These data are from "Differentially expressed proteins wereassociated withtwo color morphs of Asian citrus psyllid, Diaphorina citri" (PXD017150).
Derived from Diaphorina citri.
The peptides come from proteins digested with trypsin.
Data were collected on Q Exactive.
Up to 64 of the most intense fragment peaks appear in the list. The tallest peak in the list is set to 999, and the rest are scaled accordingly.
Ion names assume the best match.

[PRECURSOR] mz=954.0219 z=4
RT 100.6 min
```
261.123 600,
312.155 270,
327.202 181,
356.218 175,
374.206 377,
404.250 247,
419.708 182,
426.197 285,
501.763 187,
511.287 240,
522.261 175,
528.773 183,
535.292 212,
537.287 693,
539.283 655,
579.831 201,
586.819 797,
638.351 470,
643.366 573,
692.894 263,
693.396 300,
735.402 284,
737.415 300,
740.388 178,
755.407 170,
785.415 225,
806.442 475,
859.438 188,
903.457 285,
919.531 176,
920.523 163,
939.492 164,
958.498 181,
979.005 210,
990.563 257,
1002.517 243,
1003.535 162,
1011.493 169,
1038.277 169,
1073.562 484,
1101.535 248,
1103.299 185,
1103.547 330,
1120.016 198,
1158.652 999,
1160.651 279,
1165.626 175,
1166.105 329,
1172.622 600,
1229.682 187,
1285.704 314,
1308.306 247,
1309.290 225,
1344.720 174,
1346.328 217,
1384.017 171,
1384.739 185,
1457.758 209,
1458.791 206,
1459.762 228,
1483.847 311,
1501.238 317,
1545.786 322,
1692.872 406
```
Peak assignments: 312.155 -> internal VPD | 327.202 -> internal VNL | 404.250 -> y4 | 426.197 -> internal PDVN | 501.763 -> b9^2 | 511.287 -> internal PAAIAS | 528.773 -> b10-NH3^2 | 535.292 -> y5 | 537.287 -> b10^2 | 539.283 -> internal PDVNL | 579.831 -> y12^2 | 586.819 -> b11^2 | 638.351 -> internal PDVNLV | 643.366 -> b12^2 | 692.894 -> b13^2 | 693.396 -> b13^2 M+1 | 735.402 -> y7 | 740.388 -> b7 | 806.442 -> y8 | 903.457 -> b8 | 919.531 -> y9 | 990.563 -> y10 | 1002.517 -> b9 | 1073.562 -> b10 | 1158.652 -> y12 | 1165.626 -> y24^2 | 1172.622 -> b11 | 1229.682 -> y13 | 1285.704 -> b12 | 1344.720 -> y14 | 1483.847 -> b14 | 1545.786 -> y17 | 1692.872 -> y18
Candidate: TLGKPENYVAVIVVPDVNLVFGGSDAPAAIASLMSIGK (confidence 99%)
Modifications: none
Molecular formula: C173H282N42O52S
Calculated monoisotopic mass: 3812.0434 Da
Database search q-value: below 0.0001
Source protein: L-dopachrome isomerase (LOC103511645, A0A1S3D5A0)
Protein's organism: Diaphorina citri